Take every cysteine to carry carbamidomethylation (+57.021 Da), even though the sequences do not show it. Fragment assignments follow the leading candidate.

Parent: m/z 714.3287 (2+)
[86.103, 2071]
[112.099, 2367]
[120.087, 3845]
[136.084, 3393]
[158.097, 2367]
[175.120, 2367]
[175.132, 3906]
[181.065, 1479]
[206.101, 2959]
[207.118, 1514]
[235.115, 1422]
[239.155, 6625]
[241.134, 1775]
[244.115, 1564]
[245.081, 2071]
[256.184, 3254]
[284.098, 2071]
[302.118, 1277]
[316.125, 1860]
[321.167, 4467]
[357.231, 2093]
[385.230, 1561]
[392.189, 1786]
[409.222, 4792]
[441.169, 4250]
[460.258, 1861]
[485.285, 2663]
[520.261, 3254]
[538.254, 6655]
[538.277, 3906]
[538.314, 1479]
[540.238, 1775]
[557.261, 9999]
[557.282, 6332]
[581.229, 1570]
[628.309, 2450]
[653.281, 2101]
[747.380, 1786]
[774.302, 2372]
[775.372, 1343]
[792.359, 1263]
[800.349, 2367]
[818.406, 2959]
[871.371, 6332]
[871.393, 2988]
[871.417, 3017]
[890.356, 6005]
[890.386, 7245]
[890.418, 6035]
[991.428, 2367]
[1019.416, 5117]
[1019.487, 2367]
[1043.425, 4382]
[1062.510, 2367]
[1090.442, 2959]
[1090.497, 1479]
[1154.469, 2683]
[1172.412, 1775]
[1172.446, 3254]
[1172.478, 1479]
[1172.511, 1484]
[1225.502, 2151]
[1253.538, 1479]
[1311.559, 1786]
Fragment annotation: 175.120 [y1 +R], 409.222 [y3 +AY], 538.254 [y4 +E], 653.281 [y5 +D], 800.349 [y6 +F], 871.393 [y7 +A], 1043.425 [y9 +GD], 1172.478 [y10 +E], 557.261 [b5], 628.309 [b6 +A], 775.372 [b7 +F], 890.386 [b8 +D], 1090.497 [b10 +EA], 1253.538 [b11 +Y], 392.189 [y3-NH3], 520.261 [y4-H2O], 1154.469 [y10-H2O], 1311.559 [y11-NH3], 239.155 [b2-NH3], 540.238 [b5-NH3], 357.231 [a3], 747.380 [a7]
First choice: VREGDAFDEAYR (99%)
Formula: C61H90N18O22 | Monoisotopic mass: 1426.6477 Da | Error: -3.4 ppm | Intensity explained: 38% | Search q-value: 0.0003 | Protein: Small ribosomal subunit protein bS21 (rpsU, P56028) | Protein positions: 6-17 | Measured neutral mass: 1426.643 Da | Residues the ladder does not order: V1-R2, G4-D5

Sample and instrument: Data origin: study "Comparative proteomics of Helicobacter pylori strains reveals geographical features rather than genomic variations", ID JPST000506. Conditions of this sample: organism: Helicobacter pylori. For digestion, trypsin was used.